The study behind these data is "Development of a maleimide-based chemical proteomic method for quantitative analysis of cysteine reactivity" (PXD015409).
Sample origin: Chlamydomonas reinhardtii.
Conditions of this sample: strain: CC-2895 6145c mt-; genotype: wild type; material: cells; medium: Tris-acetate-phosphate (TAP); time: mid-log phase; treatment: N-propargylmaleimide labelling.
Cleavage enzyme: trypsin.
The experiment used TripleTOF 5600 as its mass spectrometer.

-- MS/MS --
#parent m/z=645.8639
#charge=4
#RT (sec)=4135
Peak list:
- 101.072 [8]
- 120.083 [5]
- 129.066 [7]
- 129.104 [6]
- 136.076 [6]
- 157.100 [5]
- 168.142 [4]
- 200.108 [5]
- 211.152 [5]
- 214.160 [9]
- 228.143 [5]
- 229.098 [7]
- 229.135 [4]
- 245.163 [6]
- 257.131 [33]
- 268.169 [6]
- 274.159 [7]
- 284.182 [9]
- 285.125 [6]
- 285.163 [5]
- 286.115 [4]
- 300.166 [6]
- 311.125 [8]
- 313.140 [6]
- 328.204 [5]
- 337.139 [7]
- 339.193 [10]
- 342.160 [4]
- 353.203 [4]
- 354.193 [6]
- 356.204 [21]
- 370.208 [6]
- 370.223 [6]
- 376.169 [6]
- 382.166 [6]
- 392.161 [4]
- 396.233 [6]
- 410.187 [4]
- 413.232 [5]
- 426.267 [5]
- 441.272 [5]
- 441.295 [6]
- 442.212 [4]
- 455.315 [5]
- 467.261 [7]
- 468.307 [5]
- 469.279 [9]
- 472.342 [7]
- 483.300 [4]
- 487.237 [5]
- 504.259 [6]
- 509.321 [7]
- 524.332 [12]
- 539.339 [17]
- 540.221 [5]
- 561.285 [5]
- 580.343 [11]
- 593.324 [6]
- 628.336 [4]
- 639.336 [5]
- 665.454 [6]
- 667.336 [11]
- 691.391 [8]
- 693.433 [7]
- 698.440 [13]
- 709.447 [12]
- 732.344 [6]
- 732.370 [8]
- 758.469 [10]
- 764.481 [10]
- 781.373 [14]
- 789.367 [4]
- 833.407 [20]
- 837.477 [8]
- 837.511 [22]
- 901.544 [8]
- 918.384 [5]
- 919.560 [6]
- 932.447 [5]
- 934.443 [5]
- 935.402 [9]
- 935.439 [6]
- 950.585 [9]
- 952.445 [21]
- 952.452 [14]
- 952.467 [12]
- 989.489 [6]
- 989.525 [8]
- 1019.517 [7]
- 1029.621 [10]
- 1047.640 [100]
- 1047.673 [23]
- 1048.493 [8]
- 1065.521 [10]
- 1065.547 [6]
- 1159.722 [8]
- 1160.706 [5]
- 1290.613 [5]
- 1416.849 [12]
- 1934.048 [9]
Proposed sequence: KNNFYGGNGIVGAQIPLGAGIALAHK (fairly high, 90%)
Calculated mass: 2579.3972 Da
Error: +11.3 ppm
Backbone bonds with an ion: 13 of 25
Order not fixed by the main ion series: K1-F4, N8-G9, G12-Q14, G18-A19, G20-I21, L23-K26
Annotated peaks:
mz,ion
101.072,immonium Q
120.083,immonium F
129.104,y1-H2O+
136.076,immonium Y
229.098,int(GGN)
268.169,int(PLG)
376.169,int(NNF)
392.161,int(YGGN)
468.307,y4+
487.237,b4-NH3+
504.259,b4+
524.332,y11++
539.339,y5+
639.336,a5+
667.336,b5+
709.447,y7+
758.469,y16++
781.373,b7+
837.511,y9+
934.443,b9-H2O+
935.402,b9-NH3+
950.585,y10+
952.445,b9+
1047.640,y11+
1048.493,b10-NH3+
1065.521,b10+
1160.706,y12+
1416.849,y15+